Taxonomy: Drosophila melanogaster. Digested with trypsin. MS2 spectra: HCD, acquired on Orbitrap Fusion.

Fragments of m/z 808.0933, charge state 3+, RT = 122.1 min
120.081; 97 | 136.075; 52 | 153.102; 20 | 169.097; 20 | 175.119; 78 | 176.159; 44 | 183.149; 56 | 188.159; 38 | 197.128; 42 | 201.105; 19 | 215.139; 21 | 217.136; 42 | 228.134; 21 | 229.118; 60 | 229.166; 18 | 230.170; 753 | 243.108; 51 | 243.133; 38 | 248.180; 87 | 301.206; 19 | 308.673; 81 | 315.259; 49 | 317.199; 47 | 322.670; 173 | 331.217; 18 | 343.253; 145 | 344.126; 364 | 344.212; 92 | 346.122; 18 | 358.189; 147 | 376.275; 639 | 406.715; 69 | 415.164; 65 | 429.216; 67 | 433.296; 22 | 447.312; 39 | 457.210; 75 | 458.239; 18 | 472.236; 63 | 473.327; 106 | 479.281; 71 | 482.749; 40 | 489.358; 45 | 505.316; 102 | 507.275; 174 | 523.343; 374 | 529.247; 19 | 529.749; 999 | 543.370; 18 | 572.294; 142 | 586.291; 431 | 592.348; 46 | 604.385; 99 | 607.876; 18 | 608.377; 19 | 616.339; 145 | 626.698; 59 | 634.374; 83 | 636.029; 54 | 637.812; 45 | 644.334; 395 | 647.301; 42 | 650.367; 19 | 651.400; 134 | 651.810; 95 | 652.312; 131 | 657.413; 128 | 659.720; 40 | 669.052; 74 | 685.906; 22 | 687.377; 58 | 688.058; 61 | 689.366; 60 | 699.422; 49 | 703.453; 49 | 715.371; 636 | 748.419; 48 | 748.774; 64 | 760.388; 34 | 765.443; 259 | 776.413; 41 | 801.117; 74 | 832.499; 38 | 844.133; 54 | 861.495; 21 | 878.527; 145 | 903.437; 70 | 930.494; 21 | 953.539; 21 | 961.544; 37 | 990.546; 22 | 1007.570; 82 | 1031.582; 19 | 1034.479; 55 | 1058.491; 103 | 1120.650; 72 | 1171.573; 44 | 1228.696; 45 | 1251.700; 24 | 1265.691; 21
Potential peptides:
- [TMT6plex]-NYHAPMDLMLELNQFK[TMT6plex], confident
PTMs: a TMT 6/10/11-plex tag on the N-terminus and a TMT 6/10/11-plex tag on K16
Theoretical neutral mass: 2421.2591 Da
Intensity explained: 72%
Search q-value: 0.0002
Protein's organism: Drosophila melanogaster
Precursor neutral mass: 2421.258 Da
Identified fragments: 376.275 = y1, 523.343 = y2, 651.400 = y3, 765.443 = y4, 878.527 = y5, 1007.570 = y6, 1120.650 = y7, 1251.700 = y8, 344.212 = b1, 507.275 = b2, 644.334 = b3, 322.670 = b3(2+), 715.371 = b4, 358.189 = b4(2+), 406.715 = b5(2+), 472.236 = b6(2+), 1058.491 = b7, 529.749 = b7(2+), 1171.573 = b8, 586.291 = b8(2+), 651.810 = b9(2+), 634.374 = y3-17, 748.419 = y4-17, 861.495 = y5-17, 990.546 = y6-17, 479.281 = a2, 616.339 = a3, 687.377 = a4, 169.097 = internal AP, 215.139 = internal LE-28, 228.134 = internal LN, 229.118 = internal DL, 243.108 = internal NQ, 243.133 = internal LE, 344.126 = internal PMD, 415.164 = internal APMD, 457.210 = internal PMDL, 120.081 = immonium F, 136.075 = immonium Y, 230.170 = cleaved tag, 652.312 = b9(2+) M+1